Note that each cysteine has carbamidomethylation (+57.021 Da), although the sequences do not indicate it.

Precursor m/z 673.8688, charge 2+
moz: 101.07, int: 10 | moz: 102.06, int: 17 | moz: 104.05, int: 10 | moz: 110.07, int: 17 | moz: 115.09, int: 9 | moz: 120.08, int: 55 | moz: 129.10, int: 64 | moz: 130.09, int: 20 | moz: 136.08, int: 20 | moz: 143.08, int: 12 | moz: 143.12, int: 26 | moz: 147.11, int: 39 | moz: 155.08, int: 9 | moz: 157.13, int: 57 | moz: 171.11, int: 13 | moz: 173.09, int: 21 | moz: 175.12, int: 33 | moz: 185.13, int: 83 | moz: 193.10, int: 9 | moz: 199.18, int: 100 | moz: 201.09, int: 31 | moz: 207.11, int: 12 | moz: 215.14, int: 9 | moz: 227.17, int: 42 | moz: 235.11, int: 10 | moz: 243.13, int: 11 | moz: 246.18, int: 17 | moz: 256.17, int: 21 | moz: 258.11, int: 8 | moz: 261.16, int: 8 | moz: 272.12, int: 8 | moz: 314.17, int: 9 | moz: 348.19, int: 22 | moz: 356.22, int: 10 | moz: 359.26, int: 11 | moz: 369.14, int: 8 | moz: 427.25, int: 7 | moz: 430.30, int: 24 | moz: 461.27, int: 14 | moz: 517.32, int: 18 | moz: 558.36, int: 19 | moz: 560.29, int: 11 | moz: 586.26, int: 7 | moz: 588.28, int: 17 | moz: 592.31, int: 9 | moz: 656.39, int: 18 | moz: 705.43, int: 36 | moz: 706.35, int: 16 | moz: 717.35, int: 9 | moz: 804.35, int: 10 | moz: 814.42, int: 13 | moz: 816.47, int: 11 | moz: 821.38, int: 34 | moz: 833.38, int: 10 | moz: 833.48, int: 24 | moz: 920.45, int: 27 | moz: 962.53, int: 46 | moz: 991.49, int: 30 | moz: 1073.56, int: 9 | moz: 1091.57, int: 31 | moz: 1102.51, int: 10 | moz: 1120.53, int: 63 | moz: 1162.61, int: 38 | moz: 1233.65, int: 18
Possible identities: {"LAAEEQFQALVK": "99%"}
Molecular formula: C61H99N15O19 | Backbone bonds with an ion: 11 of 11 | Organism: Homo sapiens | Precursor neutral mass: 1345.723 Da | Order not shown by the fragments: none
Marked peaks:
moz: 101.07, int: 10, ann: immonium Q | moz: 102.06, int: 17, ann: immonium E | moz: 104.05, int: 10, ann: ? | moz: 110.07, int: 17, ann: ? | moz: 115.09, int: 9, ann: ? | moz: 120.08, int: 55, ann: immonium F | moz: 129.10, int: 64, ann: y1-H2O+ | moz: 130.09, int: 20, ann: y1-NH3+ | moz: 136.08, int: 20, ann: ? | moz: 143.08, int: 12, ann: ? | moz: 143.12, int: 26, ann: ? | moz: 147.11, int: 39, ann: y1+ | moz: 155.08, int: 9, ann: ? | moz: 157.13, int: 57, ann: a2+ | moz: 171.11, int: 13, ann: ? | moz: 173.09, int: 21, ann: ? | moz: 175.12, int: 33, ann: ? | moz: 185.13, int: 83, ann: b2+ | moz: 193.10, int: 9, ann: ? | moz: 199.18, int: 100, ann: ? | moz: 201.09, int: 31, ann: ? | moz: 207.11, int: 12, ann: ? | moz: 215.14, int: 9, ann: ? | moz: 227.17, int: 42, ann: ? | moz: 235.11, int: 10, ann: ? | moz: 243.13, int: 11, ann: ? | moz: 246.18, int: 17, ann: y2+ | moz: 256.17, int: 21, ann: b3+ | moz: 258.11, int: 8, ann: ? | moz: 261.16, int: 8, ann: ? | moz: 272.12, int: 8, ann: internal AAE | moz: 314.17, int: 9, ann: ? | moz: 348.19, int: 22, ann: ? | moz: 356.22, int: 10, ann: ? | moz: 359.26, int: 11, ann: y3+ | moz: 369.14, int: 8, ann: ? | moz: 427.25, int: 7, ann: ? | moz: 430.30, int: 24, ann: y4+ | moz: 461.27, int: 14, ann: ? | moz: 517.32, int: 18, ann: ? | moz: 558.36, int: 19, ann: y5+ | moz: 560.29, int: 11, ann: ? | moz: 586.26, int: 7, ann: ? | moz: 588.28, int: 17, ann: ? | moz: 592.31, int: 9, ann: ? | moz: 656.39, int: 18, ann: ? | moz: 705.43, int: 36, ann: y6+ | moz: 706.35, int: 16, ann: ? | moz: 717.35, int: 9, ann: ? | moz: 804.35, int: 10, ann: ? | moz: 814.42, int: 13, ann: ? | moz: 816.47, int: 11, ann: y7-NH3+ | moz: 821.38, int: 34, ann: ? | moz: 833.38, int: 10, ann: ? | moz: 833.48, int: 24, ann: y7+ | moz: 920.45, int: 27, ann: ? | moz: 962.53, int: 46, ann: y8+ | moz: 991.49, int: 30, ann: ? | moz: 1073.56, int: 9, ann: y9-H2O+ | moz: 1091.57, int: 31, ann: y9+ | moz: 1102.51, int: 10, ann: ? | moz: 1120.53, int: 63, ann: ? | moz: 1162.61, int: 38, ann: y10+ | moz: 1233.65, int: 18, ann: y11+
Looks chimeric with: LIEAVDNMLSNK, 2+, precursor 673.85. Ions: 227.17 = b2+, 261.16 = y2+, 348.19 = y3+, 356.22 = b3+, 427.25 = b4+, 461.27 = y4+, 592.31 = y5+, 706.35 = y6+, 821.38 = y7+, 920.45 = y8+, 991.49 = y9+, 1120.53 = y10+

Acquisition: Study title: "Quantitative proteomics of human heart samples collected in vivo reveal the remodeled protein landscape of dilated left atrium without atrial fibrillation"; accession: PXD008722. Material from Homo sapiens was analysed. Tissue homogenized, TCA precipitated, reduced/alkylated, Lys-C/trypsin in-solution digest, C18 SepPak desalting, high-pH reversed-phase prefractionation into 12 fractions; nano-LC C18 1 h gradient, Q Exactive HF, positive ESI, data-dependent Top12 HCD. Sample conditions: material: right atrium biopsy; clinical group: mitral valve regurgitation; fraction: 2. Cleaved with trypsin. Tandem mass spectra were obtained by HCD.